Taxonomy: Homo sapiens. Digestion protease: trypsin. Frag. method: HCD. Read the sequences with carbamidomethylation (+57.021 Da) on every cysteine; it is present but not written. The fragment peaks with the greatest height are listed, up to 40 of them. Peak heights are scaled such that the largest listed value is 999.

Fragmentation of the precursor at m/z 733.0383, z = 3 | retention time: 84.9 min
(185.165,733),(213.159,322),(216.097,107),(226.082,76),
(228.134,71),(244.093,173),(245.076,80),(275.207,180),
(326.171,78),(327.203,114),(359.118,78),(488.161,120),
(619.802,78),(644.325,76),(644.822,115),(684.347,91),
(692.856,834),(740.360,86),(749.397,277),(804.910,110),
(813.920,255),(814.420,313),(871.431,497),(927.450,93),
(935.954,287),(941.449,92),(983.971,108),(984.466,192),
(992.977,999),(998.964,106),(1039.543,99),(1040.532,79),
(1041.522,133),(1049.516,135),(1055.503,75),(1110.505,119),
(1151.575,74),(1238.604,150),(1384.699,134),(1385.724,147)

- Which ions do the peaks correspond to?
  y2+ +KK 275.207, y11++ 644.325, y12+ +P 1384.699, y12++ 692.856, y13++ +L 749.397, y14++ +E 813.920, y15++ +D 871.431, y16++ +E 935.954, y17++ +N 992.977, y18++ +L 1049.516, b2+ +VL 213.159, b3+ +N 327.203, y12-NH3++ 684.347, y14-H2O++ 804.910, y17-H2O++ 983.971, y17-NH3++ 984.466, a2+ 185.165, int. NE-CO 216.097, int. NE-H2O 226.082, int. LN 228.134, int. NE 244.093, int. ED 245.076, int. NED 359.118, int. NEDE 488.161, y11++ 13C 644.822, y14++ 13C 814.420

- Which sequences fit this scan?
  * VLNEDELPSVRPEEEGEKK, 99%